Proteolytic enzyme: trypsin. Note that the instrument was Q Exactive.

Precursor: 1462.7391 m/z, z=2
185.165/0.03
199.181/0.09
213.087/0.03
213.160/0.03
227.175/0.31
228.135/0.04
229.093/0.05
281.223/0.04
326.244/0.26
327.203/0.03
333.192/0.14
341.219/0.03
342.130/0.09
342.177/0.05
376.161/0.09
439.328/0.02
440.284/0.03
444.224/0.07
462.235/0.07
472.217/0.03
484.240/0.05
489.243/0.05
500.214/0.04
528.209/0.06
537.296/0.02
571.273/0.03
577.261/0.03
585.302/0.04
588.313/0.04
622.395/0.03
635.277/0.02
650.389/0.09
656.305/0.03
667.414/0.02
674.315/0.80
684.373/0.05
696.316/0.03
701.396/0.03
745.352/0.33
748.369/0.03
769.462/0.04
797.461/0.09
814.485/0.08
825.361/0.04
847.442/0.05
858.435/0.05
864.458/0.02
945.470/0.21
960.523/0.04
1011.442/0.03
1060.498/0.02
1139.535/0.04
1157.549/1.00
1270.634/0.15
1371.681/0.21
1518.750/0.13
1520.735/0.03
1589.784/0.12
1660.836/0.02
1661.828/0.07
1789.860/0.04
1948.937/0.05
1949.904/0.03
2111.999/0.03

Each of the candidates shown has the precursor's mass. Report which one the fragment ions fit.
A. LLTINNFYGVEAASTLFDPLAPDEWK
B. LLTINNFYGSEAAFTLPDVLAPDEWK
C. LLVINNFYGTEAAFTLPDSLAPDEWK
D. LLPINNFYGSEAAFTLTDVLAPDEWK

The peptide is LLVINNFYGTEAAFTLPDSLAPDEWK (C). How many b and y ions match? 11 for A, 7 for B, 20 for C and 7 for D.

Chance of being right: 99%
Peak annotations: 333.192 = y2 +WK, 462.235 = y3 +E, 577.261 = y4 +D, 674.315 = y5 +P, 745.352 = y6 +A, 858.435 = y7 +L, 945.470 = y8 +S, 1060.498 = y9 +D, 1157.549 = y10 +P, 1270.634 = y11 +L, 1371.681 = y12 +T, 1518.750 = y13 +F, 1589.784 = y14 +A, 1660.836 = y15 +A, 1789.860 = y16 +E, 227.175 = b2 +LL, 326.244 = b3 +V, 439.328 = b4 +I, 667.414 = b6 +NN, 814.485 = b7 +F, 444.224 = y3-18, 656.305 = y5-18, 1139.535 = y10-18, 650.389 = b6-17, 797.461 = b7-17, 960.523 = b8-17, 199.181 = a2, 185.165 = internal LV-28, 213.087 = internal PD, 213.160 = internal LV, 228.135 = internal IN, 229.093 = internal NN, 327.203 = internal VIN, 342.130 = internal PDE, 342.177 = internal INN, 376.161 = internal NNF, 440.284 = internal LVIN, 484.240 = internal PDSLA, 489.243 = internal INNF, 528.209 = internal PDEW